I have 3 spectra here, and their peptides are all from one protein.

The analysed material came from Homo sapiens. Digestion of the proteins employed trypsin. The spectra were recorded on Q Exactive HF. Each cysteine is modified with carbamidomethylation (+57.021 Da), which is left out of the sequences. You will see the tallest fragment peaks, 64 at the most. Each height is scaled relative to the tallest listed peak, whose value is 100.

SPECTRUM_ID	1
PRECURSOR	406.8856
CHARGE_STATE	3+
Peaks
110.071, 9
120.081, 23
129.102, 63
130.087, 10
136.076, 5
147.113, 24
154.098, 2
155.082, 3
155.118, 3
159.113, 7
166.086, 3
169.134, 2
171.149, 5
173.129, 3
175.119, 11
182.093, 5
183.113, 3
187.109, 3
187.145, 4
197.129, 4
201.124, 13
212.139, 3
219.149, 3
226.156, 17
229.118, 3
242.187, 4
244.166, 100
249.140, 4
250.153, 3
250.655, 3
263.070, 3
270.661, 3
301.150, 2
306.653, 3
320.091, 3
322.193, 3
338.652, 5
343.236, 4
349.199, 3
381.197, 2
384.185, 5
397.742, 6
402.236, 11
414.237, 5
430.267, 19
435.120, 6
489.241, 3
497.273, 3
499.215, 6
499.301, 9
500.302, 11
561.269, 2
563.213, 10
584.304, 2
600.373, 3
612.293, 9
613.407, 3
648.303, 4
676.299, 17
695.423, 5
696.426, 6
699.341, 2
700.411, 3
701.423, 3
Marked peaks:
147.113: y1
244.166: y2
343.236: y3
430.267: y4
242.187: b2
414.237: b4
561.269: b5
676.299: b6
338.652: b6^2
129.102: y1-H2O
130.087: y1-NH3
226.156: y2-H2O
497.273: b5-CH4SO
648.303: a6
301.150: internal-KGD
320.091: internal-GDM(ox)
435.120: internal-GDM(ox)D
Top hit: IKGDM(ox)DISVPK 99%

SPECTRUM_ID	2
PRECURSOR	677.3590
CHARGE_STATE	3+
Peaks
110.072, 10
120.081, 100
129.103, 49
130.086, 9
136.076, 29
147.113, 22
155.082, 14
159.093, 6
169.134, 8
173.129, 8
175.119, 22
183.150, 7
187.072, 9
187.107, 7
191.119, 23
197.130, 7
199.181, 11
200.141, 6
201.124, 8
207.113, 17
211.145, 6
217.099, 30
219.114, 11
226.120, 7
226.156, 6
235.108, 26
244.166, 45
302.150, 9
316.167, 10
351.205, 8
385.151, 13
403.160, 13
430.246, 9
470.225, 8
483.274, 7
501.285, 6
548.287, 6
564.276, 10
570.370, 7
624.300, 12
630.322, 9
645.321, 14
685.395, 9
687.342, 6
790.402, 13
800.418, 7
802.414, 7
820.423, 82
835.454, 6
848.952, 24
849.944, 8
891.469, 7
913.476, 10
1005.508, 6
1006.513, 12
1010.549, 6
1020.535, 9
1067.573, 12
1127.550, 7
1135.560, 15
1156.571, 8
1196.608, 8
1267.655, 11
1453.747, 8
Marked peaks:
147.113: y1
244.166: y2
570.370: y5
685.395: y6
1010.549: y9
1067.573: y10
1196.608: y11
1267.655: y12
800.418: y15^2
848.952: y16^2
235.108: b2
1020.535: b10
129.103: y1-H2O
130.086: y1-NH3
226.156: y2-H2O
217.099: b2-H2O
316.167: b3-H2O
207.113: a2
302.150: internal-PGF
430.246: internal-PGFK
501.285: internal-PGFKA
630.322: internal-PGFKAE
120.081: Imm-F
Top hit: FSVPGFKAEGPEVDVNLPK 99%

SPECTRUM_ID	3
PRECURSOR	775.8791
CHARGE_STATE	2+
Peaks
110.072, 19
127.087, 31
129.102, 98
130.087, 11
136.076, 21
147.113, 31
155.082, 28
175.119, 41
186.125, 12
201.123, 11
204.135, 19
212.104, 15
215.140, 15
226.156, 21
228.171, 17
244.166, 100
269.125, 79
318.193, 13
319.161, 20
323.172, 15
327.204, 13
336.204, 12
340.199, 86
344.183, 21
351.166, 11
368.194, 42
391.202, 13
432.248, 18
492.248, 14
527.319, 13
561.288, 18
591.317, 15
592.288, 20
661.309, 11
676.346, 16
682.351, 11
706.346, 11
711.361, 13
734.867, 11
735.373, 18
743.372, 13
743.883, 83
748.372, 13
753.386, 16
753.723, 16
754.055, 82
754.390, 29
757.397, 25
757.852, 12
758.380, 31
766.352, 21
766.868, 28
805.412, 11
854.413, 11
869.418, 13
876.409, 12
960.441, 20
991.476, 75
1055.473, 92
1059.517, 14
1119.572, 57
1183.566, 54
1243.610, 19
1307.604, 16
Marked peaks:
147.113: y1
244.166: y2
391.202: y3
492.248: y4
591.317: y5
706.346: y6
869.418: y7
1055.473: y9
1183.566: y10
592.288: y10^2
155.082: b2
269.125: b3
368.194: b4
682.351: b7
960.441: b9
1059.517: b10
1307.604: b12
129.102: y1-H2O
130.087: y1-NH3
226.156: y2-H2O
327.204: y3-CH4SO
527.319: y5-CH4SO
805.412: y7-CH4SO
991.476: y9-CH4SO
1119.572: y10-CH4SO
351.166: b4-NH3
127.087: a2
340.199: a4
743.883: precursor-CH4SO^2
766.868: precursor-H2O^2
136.076: Imm-Y
Top hit: GPNVKGEYDVTM(ox)PK 99%

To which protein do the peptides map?
Neuroblast differentiation-associated protein AHNAK (AHNAK, Q09666).